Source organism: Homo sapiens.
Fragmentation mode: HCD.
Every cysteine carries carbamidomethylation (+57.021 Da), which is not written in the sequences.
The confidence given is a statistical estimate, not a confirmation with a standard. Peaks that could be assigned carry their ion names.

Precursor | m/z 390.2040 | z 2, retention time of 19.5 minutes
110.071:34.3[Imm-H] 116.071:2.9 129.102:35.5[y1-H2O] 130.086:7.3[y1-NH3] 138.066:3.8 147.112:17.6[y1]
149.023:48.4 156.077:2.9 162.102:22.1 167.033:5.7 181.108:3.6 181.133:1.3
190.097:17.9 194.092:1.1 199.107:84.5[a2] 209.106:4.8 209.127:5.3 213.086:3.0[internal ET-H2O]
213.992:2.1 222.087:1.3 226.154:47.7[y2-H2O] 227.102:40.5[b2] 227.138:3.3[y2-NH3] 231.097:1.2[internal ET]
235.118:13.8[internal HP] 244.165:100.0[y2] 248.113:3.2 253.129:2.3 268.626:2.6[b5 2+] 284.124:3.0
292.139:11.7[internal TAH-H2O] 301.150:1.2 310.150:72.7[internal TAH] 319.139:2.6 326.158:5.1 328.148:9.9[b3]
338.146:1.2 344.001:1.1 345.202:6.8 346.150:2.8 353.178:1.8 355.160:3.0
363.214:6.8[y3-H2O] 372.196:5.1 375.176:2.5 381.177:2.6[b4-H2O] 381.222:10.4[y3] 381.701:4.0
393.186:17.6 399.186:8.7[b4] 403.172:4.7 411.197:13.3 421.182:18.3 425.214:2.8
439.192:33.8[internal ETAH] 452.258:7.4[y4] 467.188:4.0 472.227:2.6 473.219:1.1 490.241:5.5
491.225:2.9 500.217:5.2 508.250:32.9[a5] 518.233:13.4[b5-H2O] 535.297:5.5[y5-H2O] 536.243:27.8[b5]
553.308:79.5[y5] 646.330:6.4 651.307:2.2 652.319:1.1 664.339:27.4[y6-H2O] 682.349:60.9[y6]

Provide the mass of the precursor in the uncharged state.
778.393 Da, i.e. (m/z − 1.00728) × 2.

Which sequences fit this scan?
PETAHPK (0.99)

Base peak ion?
m/z: 244.165 | Ion: y2 | Description: the last 2 residues (PK), charge 1+

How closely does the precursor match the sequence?
With a calculated m/z of 390.2060, the error comes to -5.0 ppm.

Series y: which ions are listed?
y1, y2, y3, y4, y5 and y6.

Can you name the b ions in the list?
b2, b3, b4 and b5.